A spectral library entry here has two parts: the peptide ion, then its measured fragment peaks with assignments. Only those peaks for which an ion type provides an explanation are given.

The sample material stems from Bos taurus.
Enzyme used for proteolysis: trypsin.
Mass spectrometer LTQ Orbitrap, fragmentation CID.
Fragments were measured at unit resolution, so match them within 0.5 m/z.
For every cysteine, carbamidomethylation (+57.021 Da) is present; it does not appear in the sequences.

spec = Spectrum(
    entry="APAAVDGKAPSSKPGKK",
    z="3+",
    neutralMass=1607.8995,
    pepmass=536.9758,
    mz=[240.07, 311.27, 415.11, 429.26, 591.68, 600.34, 649.97, 676.67, 685.54, 710.43, 712.32, 721.07],
    intensity=[0.218, 0.222, 0.789, 0.421, 0.462, 0.553, 0.769, 0.453, 1.000, 0.204, 0.549, 0.778],
    ann=["b(3)", "b(4)", "y(8)(2+)", "y(4)", "y(12)-H2O(2+) or y(12)-NH3(2+)", "y(12)(2+)", "y(13)(2+)", "y(14)-H2O(2+)", "y(14)(2+)", "b(8)", "y(15)-H2O(2+) or y(15)-NH3(2+)", "y(15)(2+)"]
)
ID confidence: 99%

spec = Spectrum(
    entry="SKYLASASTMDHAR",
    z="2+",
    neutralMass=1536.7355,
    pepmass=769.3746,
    mz=[361.19, 379.16, 383.26, 384.22, 474.38, 492.41, 493.41, 498.43, 523.96, 545.51, 563.35, 564.39, 629.51, 630.47, 632.38, 650.43, 662.16, 703.41, 713.48, 721.50, 722.56, 730.43, 731.41, 808.58, 817.48, 818.61, 888.44, 889.60, 909.58, 957.53, 975.55, 976.61, 1028.66, 1040.70, 1046.65, 1047.63, 1137.59, 1141.74, 1155.61, 1156.45, 1159.64, 1160.77, 1292.72, 1293.78, 1304.71, 1322.79, 1323.82, 1363.74],
    intensity=[0.124, 0.091, 0.472, 0.069, 0.030, 0.171, 0.064, 0.096, 0.083, 0.048, 0.191, 0.035, 0.075, 0.026, 0.087, 0.039, 0.166, 0.139, 0.047, 0.226, 0.056, 0.234, 0.096, 0.027, 0.624, 0.206, 0.449, 0.147, 0.039, 0.105, 1.000, 0.366, 0.087, 0.046, 0.921, 0.224, 0.040, 0.063, 0.178, 0.082, 0.399, 0.111, 0.071, 0.032, 0.031, 0.189, 0.132, 0.053],
    ann=["b(3)-H2O or b(7)(2+)", "b(3)", "y(3)", "y(3) isotope", "b(4)-H2O", "b(4)", "b(4) isotope", "y(4)", "y(10)(2+)", "b(5)-H2O", "b(5)", "b(5) isotope", "y(5)", "y(5) isotope", "b(6)-H2O", "b(6)", "y(12)(2+)", "b(7)-H2O", "y(6)-NH3", "b(7)", "b(7) isotope", "y(6)", "y(6) isotope", "b(8)", "y(7)", "y(7) isotope", "y(8)", "y(8) isotope", "b(9)", "y(9)-H2O", "y(9)", "y(9) isotope", "y(10)-H2O", "b(10)", "y(10)", "y(10) isotope", "b(11)-H2O", "y(11)-H2O", "b(11)", "b(11) isotope", "y(11)", "y(11) isotope", "b(12)", "b(12) isotope", "y(12)-H2O", "y(12)", "y(12) isotope", "b(13)"]
)
ID confidence: 99%

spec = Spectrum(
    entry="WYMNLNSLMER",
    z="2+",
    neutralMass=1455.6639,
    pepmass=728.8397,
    mz=[322.28, 350.16, 435.36, 481.34, 548.42, 578.38, 595.36, 635.48, 732.44, 749.36, 844.59, 862.62, 892.54, 976.53, 1090.73, 1107.75],
    intensity=[0.199, 0.220, 0.138, 0.247, 0.106, 0.159, 0.054, 0.383, 0.052, 0.444, 0.044, 0.396, 0.037, 0.367, 0.152, 1.000],
    ann=["a(2)", "b(2)", "y(3)", "b(3)", "y(4)", "b(4)-NH3", "b(4)", "y(5)", "y(6)-NH3", "y(6)", "y(7)-H2O", "y(7)", "b(7)-NH3", "y(8)", "y(9)-NH3", "y(9)"]
)
ID confidence: 99%